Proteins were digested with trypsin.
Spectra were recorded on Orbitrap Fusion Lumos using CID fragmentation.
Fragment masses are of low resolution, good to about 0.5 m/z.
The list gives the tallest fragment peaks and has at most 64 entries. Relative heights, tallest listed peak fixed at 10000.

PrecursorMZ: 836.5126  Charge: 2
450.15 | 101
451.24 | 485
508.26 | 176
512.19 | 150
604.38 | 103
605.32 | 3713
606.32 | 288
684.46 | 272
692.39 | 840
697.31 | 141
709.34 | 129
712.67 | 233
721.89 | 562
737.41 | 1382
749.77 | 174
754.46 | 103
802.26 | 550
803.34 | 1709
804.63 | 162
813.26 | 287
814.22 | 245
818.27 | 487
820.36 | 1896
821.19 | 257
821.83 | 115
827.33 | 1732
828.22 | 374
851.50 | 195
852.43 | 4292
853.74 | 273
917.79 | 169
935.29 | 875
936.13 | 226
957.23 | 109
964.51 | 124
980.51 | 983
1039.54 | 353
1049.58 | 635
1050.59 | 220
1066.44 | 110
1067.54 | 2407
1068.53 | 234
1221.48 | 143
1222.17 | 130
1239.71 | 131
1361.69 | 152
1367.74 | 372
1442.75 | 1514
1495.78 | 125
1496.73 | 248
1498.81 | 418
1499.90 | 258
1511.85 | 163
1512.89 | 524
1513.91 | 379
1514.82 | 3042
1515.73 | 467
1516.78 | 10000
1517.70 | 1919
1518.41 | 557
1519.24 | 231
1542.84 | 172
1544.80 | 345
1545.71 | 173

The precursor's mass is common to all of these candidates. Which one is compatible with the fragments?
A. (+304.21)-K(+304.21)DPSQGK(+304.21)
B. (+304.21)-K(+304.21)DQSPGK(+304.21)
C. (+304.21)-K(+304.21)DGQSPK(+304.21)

Answer: B

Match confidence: very high, 99%
Ion assignments:
451.24	y1
508.26	y2
605.32	y3
606.32	y3 isotope
692.39	y4
737.41	b1
803.34	y5-NH3
820.36	y5
821.19	y5 isotope
827.33	precursor-H2O++
852.43	b2
935.29	y6
936.13	y6 isotope
980.51	b3
1039.54	a4
1049.58	b4-H2O
1067.54	b4
1068.53	b4 isotope